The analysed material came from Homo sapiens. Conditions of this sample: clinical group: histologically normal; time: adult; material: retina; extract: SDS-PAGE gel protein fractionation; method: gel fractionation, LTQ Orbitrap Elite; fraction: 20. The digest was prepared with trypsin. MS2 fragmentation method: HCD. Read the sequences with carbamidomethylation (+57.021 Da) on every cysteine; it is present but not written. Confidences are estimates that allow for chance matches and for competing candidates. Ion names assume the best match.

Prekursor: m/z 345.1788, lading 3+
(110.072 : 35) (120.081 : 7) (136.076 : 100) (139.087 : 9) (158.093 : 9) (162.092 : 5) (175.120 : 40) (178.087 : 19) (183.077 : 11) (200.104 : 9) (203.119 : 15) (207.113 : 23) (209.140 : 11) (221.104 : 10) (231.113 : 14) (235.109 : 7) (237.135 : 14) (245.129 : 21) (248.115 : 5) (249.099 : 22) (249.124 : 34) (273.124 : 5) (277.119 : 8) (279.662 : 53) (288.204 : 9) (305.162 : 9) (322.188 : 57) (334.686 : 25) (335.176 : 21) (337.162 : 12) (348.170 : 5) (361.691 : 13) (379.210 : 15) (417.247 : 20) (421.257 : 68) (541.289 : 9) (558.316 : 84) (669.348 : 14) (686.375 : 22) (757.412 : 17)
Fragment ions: 175.120 [y1 +R], 322.188 [y2 +F], 421.257 [y3 +V], 558.316 [y4 +H], 279.662 [y4++], 686.375 [y5 +Q], 757.412 [y6 +A], 379.210 [y6++], 277.119 [b2 +[+42.0106]-AY], 158.093 [y1-NH3], 305.162 [y2-NH3], 541.289 [y4-NH3], 669.348 [y5-NH3], 335.176 [y5-NH3++], 249.124 [a2], 200.104 [int. AQ], 207.113 [int. YA-CO], 209.140 [int. HV-CO], 235.109 [int. YA], 237.135 [int. HV], 337.162 [int. AQH], 110.072 [imm(H)], 120.081 [imm(F)], 136.076 [imm(Y)]
Leading candidate: [+42.0106]-AYAQHVFR
Reliability: 0.99
Formula: C48H68N14O12
Calculated monoisotopic mass: 1032.5141 Da
Intensity explained: 77%
Protein's organism: Homo sapiens